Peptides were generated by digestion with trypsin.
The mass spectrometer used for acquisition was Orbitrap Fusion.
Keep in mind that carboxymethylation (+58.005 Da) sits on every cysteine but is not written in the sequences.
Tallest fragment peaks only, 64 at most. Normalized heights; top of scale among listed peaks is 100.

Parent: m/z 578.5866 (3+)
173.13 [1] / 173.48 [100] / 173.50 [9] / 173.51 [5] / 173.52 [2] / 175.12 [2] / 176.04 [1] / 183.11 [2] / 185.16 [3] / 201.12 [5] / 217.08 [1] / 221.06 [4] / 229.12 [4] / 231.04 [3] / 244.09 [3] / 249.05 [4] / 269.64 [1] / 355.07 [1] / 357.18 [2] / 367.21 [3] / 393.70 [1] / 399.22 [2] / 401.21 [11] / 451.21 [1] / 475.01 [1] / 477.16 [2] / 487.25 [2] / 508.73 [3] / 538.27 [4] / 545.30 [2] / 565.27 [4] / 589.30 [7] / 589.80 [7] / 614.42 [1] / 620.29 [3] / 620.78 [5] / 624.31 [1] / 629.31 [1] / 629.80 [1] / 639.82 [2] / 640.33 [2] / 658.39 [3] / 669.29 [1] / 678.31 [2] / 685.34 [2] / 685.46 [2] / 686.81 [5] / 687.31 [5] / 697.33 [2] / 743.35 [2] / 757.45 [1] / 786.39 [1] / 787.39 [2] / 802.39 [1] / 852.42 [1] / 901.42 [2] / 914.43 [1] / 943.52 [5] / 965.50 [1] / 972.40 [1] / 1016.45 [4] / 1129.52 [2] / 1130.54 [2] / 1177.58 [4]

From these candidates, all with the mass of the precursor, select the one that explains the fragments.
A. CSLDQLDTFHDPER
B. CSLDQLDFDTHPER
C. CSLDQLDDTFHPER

Option C, CSLDQLDDTFHPER.

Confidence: very strong
Ion assignments: 401.21 [y3] | 620.78 [y10-NH3^2+] | 687.31 [y11^2+ 13C] | 686.81 [y11^2+] | 565.27 [y9^2+] | 1016.45 [y8] | 538.27 [y4] | 221.06 [a2] | 249.05 [b2] | 508.73 [y8^2+] | 231.04 [b2-H2O] | 620.29 [y10-H2O^2+] | 743.35 [y12^2+] | 175.12 [y1] | 901.42 [y7] | 685.34 [y5] | 1129.52 [y9] | 357.18 [int(LDQ)] | 477.16 [b4] | 786.39 [y6] | 451.21 [y7^2+] | 393.70 [y6^2+] | 269.64 [y4^2+]